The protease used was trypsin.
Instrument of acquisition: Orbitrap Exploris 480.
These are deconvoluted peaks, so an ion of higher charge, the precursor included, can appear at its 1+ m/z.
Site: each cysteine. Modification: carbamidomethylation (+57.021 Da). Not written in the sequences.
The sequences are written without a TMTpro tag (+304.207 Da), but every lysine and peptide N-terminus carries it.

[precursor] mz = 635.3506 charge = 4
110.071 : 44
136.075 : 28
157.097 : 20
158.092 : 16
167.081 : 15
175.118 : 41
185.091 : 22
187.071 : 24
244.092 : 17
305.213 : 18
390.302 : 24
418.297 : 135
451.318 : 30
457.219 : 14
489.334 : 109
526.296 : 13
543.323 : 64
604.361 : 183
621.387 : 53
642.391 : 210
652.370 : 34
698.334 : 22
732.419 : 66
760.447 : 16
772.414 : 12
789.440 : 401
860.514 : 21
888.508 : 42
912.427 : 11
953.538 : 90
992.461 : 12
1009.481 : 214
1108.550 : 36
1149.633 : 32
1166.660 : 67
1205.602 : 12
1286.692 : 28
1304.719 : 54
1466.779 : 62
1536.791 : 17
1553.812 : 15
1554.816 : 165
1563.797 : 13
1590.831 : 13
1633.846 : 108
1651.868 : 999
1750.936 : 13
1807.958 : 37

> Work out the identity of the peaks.
110.071: immonium H | 136.075: immonium Y | 157.097: int. GV | 158.092: y1-NH3 | 167.081: int. PS-H2O | 175.118: y1 | 185.091: int. PS | 187.071: int. AD | 244.092: int. DQ | 305.213: whole tag | 390.302: a1 | 418.297: b1 | 489.334: b2 | 526.296: y5-NH3 | 543.323: y5 | 604.361: b3 | 642.391: y6 | 698.334: int. PSYHGR | 732.419: b4 | 772.414: b5-NH3 | 789.440: b5 | 860.514: a6 | 888.508: b6 | 953.538: y9 | 1149.633: y11-NH3 | 1166.660: y11 | 1286.692: y12-NH3 | 1466.779: y13 | 1536.791: y14-NH3 | 1553.812: y14 | 1633.846: y15-NH3

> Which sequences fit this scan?
IADQGVPSYHGRPVDVPIGTR, 99%

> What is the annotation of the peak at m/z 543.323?
The peak at m/z 543.323 is the ion y5, which here means the last 5 residues (PIGTR), charge 1+.